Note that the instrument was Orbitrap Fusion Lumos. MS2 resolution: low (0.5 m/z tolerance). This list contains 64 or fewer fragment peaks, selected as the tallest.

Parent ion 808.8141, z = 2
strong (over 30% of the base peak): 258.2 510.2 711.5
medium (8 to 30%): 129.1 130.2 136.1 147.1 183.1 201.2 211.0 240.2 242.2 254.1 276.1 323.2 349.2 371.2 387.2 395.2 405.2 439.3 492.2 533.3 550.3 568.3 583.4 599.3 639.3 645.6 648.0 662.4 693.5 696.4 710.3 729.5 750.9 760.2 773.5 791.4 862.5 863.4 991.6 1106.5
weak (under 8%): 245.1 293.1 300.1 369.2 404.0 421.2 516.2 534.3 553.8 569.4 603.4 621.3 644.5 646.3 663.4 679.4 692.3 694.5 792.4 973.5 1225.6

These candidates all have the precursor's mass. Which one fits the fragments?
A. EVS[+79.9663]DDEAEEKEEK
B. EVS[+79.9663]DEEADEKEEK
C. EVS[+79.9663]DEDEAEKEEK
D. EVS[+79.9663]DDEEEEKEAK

A. Matched fragment ions of the b and y series: 11 for A, 8 for B, 9 for C and 6 for D.

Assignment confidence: 0.99
Identified fragments:
m/z 147.1: y1
m/z 276.1: y2
m/z 405.2: y3
m/z 533.3: y4
m/z 662.4: y5
m/z 791.4: y6
m/z 862.5: y7
m/z 991.6: y8
m/z 1106.5: y9
m/z 553.8: y9 2+
m/z 129.1: y1-H2O
m/z 258.2: y2-H2O
m/z 516.2: y4-NH3
m/z 644.5: y5-H2O
m/z 973.5: y8-H2O
m/z 201.2: a2
m/z 387.2: y3-H2O or y6-H2O 2+
m/z 760.2: p-H3PO4 2+
m/z 534.3: y4 13C
m/z 663.4: y5 13C
m/z 792.4: y6 13C
m/z 863.4: y7 13C